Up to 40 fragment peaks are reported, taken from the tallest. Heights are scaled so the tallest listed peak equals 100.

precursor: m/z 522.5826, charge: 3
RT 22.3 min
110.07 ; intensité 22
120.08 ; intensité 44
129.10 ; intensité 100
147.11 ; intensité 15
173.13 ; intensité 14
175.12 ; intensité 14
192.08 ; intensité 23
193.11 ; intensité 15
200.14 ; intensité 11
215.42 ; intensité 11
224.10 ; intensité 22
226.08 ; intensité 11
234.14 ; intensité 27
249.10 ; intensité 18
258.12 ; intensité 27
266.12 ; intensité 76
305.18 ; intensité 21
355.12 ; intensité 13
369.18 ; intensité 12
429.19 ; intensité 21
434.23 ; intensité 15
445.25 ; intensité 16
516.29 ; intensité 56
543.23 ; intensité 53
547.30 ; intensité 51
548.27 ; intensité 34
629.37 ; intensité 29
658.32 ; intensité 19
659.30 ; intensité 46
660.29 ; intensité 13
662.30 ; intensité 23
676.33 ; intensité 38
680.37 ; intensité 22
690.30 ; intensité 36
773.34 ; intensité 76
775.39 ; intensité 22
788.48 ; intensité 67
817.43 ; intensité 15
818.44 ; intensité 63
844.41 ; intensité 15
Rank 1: [Carbamidomethyl]-AHYGGFTVQNEASK - 60% or AH[Carbamidomethyl]YGGFTVQNEASK - 15%
Localization is not certain.
Precursor neutral mass: 1564.726 Da
Labelled peaks under the best match: 110.07 (immonium H), 120.08 (immonium F), 129.10 (y1-H2O), 147.11 (y1), 234.14 (y2), 266.12 (b2), 305.18 (y3), 429.19 (b3), 434.23 (y4), 543.23 (b5), 548.27 (y5), 658.32 (y6-H2O), 659.30 (y6-NH3), 662.30 (a6), 676.33 (y6), 690.30 (b6), 773.34 (b7-H2O), 775.39 (y7)

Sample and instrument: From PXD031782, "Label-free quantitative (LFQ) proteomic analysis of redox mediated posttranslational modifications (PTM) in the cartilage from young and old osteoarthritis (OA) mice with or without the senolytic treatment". Taxon: Mus musculus. Sample conditions: strain: C57BL/6; material: knee joint cartilage; health: osteoarthritis (anterior cruciate ligament transection). The enzyme used for digestion was trypsin. The instrument was Q Exactive HF.